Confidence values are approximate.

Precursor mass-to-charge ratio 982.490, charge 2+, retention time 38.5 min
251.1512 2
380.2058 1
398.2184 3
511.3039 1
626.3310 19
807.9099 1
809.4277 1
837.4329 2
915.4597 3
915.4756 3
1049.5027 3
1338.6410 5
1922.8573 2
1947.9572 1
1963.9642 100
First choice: HIFLDPNPDPAVSWAER
Estimated probability: 90%
Mods: none
Chemical formula: C90H130N24O26
Calculated mass: 1962.9588 Da
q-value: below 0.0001
Source protein: NAD-specific glutamate dehydrogenase GdhZ (gdhZ, A0A0H3C571)
Position in protein: 1001-1017
Taxon: Caulobacter vibrioides
Neutral mass: 1962.965 Da
Residues the ladder does not order: H1-I2, P6-N7, P8-D9, P10-R17
Assigned peaks: prec at 1963.9642 | b5 at 626.3310 | y12 at 1338.6410 | y8 at 915.4756 | b3 at 398.2184 | b9 at 1049.5027 | b7 at 837.4329 | b2 at 251.1512 | b4 at 511.3039 | b3-H2O at 380.2058 | a7 at 809.4277

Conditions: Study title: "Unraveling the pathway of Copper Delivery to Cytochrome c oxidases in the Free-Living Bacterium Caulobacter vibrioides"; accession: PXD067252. The sample was taken from Caulobacter vibrioides NA1000. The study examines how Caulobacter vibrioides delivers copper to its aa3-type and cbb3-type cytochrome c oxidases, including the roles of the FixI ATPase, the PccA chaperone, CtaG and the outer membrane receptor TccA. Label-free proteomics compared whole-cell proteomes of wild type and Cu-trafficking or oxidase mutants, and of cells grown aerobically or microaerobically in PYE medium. The proteins underwent trypsin digestion. Run on timsTOF Pro.